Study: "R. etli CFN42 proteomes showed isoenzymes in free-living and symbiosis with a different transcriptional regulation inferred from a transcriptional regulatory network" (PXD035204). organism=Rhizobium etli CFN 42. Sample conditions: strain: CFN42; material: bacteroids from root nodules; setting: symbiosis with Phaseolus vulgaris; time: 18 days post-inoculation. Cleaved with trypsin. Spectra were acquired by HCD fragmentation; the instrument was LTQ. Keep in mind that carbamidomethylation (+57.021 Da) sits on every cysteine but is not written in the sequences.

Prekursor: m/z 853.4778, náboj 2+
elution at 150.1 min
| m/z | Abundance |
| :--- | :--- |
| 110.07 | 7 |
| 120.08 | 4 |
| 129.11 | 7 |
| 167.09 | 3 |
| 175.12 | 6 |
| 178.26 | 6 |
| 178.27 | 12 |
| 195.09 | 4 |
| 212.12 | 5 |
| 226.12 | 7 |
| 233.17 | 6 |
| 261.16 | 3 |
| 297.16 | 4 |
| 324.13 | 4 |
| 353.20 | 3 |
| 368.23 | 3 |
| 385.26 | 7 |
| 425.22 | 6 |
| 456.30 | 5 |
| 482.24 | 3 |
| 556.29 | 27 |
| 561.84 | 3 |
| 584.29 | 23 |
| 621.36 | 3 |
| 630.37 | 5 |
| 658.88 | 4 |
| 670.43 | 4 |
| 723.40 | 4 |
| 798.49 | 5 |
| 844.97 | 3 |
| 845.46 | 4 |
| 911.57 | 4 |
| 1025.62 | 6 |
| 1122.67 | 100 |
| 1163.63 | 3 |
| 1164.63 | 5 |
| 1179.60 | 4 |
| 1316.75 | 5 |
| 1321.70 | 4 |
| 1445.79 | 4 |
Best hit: FLEGHPNLQTLAPLR (confident)
PTMs: none; Calculated mass: 1704.9311 Da; Explained intensity: 79%; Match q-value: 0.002; Source protein: Bacterioferritin (bfr, Q2K2W2); Organism: Rhizobium etli; Measured neutral mass: 1704.941 Da; Termini: one end was not made by the enzyme
Annotated peaks: {"110.07": "imm(H)", "120.08": "imm(F)", "167.09": "int. GH-CO", "175.12": "y1", "195.09": "int. GH", "233.17": "a2", "261.16": "b2", "324.13": "int. EGH", "368.23": "y3-NH3", "385.26": "y3", "456.30": "y4", "556.29": "a5", "561.84": "y10++", "584.29": "b5", "621.36": "y11-H2O++", "630.37": "y11++", "658.88": "y12++", "670.43": "y6", "723.40": "y13++", "798.49": "y7", "844.97": "prec-NH3++", "911.57": "y8", "1025.62": "y9", "1122.67": "y10", "1316.75": "y12", "1321.70": "b12", "1445.79": "y13"}